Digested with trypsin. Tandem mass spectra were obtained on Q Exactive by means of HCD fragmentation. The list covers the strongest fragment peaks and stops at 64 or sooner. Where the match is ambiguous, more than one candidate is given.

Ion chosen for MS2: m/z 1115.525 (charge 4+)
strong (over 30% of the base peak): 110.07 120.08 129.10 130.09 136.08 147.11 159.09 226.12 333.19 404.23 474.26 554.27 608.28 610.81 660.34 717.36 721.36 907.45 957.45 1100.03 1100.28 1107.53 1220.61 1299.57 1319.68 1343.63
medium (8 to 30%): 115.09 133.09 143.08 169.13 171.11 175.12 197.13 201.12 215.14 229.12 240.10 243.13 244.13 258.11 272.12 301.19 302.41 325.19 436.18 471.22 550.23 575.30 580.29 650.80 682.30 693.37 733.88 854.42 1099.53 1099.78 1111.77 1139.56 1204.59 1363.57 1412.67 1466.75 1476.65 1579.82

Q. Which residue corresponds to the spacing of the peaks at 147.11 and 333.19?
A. The residue mass of tryptophan (W) is 186.08, which matches the gap of 186.08.

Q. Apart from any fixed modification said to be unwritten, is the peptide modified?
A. Yes, this peptide has oxidation on M28 and oxidation on M29.

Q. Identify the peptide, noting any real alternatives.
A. AAEQAHLWAELVFLYDKYEEYDNAIITM[+15.9949]M[+15.9949]NHPTDAWK
Confidence in the match: 0.99

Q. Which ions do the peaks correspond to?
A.
- 717.36: y6
- 120.08: Imm-F
- 129.10: y1-H2O
- 147.11: y1
- 136.08: Imm-Y
- 110.07: Imm-H
- 610.81: b11++
- 721.36: b7
- 1100.03: precursor-CH4SO++++ 13C2
- 1319.68: b12
- 404.23: y3
- 1100.28: precursor-CH4SO++++ 13C3
- 1107.53: b10
- 608.28: b6
- 159.09: Imm-W
- 1220.61: b11
- 130.09: y1-NH3
- 660.34: b12++
- 333.19: y2
- 907.45: b8
- 554.27: b10++
- 957.45: b24+++
- 1363.57: y11
- 1476.65: y12
- 1099.78: precursor-CH4SO++++ 13C
- 580.29: a6
- 243.13: internal EL
- 854.42: y7
- 1412.67: y12-CH4SO
- 1466.75: b13
- 272.12: b3
- 143.08: b2
- 682.30: y11++
- 197.13: internal IT-H2O
- 240.10: internal EQ-H2O
- 115.09: a2
- 258.11: internal EQ
- 471.22: b5
- 244.13: a3
- 1139.56: b19++
- 733.88: b13++
- 693.37: a7
- 215.14: internal IT
- 1099.53: precursor-CH4SO++++
- 1579.82: b14

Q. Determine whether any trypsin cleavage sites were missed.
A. Cleavage did not occur after K17; the total is 1.